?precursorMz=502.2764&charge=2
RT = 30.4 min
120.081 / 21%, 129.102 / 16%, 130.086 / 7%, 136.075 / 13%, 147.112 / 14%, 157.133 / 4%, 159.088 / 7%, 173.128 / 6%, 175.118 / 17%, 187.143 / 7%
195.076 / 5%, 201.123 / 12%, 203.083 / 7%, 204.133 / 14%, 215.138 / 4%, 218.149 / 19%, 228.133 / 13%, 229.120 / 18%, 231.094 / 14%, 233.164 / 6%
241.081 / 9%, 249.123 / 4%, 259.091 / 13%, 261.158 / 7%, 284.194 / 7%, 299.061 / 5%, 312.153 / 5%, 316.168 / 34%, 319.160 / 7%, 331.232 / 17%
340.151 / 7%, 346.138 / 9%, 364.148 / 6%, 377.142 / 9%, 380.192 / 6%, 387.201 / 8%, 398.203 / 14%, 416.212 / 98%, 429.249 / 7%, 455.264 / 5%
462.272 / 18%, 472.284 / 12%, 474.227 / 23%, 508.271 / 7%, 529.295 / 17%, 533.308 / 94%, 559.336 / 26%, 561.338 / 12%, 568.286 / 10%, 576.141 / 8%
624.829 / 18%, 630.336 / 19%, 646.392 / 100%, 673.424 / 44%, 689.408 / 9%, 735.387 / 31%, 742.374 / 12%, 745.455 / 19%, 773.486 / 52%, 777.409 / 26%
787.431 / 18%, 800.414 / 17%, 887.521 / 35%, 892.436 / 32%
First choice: EEVIAMLAK (0.99)
Modified residues: none | Chemical formula: C44H78N10O14S | Mass error: -3.7 ppm | Intensity explained: 36% | Cleavages seen: 7 of 8 | From protein: assimilatory sulfite reductase (ferredoxin) (PPAR00522_LOCUS3157, A0A7S0UMK6) | Location: 461-469 | Measured neutral mass: 1002.538 Da | Residues the ladder does not order: none
Assigned peaks: 646.392 y6, 533.308 y5, 316.168 internal IAM, 218.149 y2, 745.455 y7, 462.272 y4, 331.232 y3, 129.102 y1-H2O, 147.112 y1, 231.094 a2, 259.091 b2, 201.123 y2-NH3, 241.081 b2-H2O, 387.201 internal AMLA, 130.086 y1-NH3, 340.151 b3-H2O, 284.194 internal VIA, 429.249 internal IAML

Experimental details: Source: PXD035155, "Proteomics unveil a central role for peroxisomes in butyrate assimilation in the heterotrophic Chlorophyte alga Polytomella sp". Source species: Polytomella sp. SAG 198.80. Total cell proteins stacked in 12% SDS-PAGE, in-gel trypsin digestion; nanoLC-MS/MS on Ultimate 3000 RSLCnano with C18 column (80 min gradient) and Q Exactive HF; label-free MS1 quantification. Experimental condition: strain: SAG 198.80; material: cells; medium: HBP medium with butyrate (1 gC/L); time: exponential growth phase. Protease used: trypsin. Spectra from Q Exactive HF.